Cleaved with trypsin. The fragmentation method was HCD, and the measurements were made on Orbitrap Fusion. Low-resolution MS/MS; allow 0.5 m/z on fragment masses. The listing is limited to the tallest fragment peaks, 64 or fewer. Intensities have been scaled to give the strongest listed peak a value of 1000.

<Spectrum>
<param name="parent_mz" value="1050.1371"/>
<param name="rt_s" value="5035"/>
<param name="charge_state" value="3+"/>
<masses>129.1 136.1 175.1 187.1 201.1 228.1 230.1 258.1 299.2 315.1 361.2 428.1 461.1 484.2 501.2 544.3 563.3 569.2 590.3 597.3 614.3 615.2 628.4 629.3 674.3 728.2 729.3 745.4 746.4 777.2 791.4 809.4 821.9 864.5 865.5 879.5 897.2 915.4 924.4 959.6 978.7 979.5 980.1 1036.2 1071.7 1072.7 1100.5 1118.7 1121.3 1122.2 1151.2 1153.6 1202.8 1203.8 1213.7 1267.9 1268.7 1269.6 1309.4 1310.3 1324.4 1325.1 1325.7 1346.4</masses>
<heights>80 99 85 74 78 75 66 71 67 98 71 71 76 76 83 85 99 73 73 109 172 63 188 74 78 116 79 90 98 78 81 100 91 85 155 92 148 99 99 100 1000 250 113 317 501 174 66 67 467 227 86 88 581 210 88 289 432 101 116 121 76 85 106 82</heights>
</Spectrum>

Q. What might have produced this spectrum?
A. ADAENLMYVADPESFEVNTKDMDSTLSR
Match confidence: 0.99

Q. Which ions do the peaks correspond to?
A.
978.7,y17^2+
1202.8,y21^2+
1071.7,y19^2+
1121.3,y20^2+
1036.2,y18^2+
1267.9,y22^2+ or y11
614.3,b6
865.5,y15^2+
728.2,b7-NH3
597.3,b6-NH3 or b11^2+
809.4,y7
924.4,y8
136.1,Imm-Y
563.3,y5
821.9,y14^2+
745.4,b7
1153.6,y10
175.1,y1
1325.1,y23^2+
501.2,b5
791.4,y7-H2O
484.2,b5-NH3
187.1,b2
258.1,b3
230.1,a3
615.2,b6 iso1

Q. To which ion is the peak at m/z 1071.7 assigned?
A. The peak at m/z 1071.7 is assigned to y19^2+, which represents the last 19 residues (ADPESFEVNTKDMDSTLSR), charge 2+.

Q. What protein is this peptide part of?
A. Protein ECT2 (Ect2, Q07139), residues 798 to 825.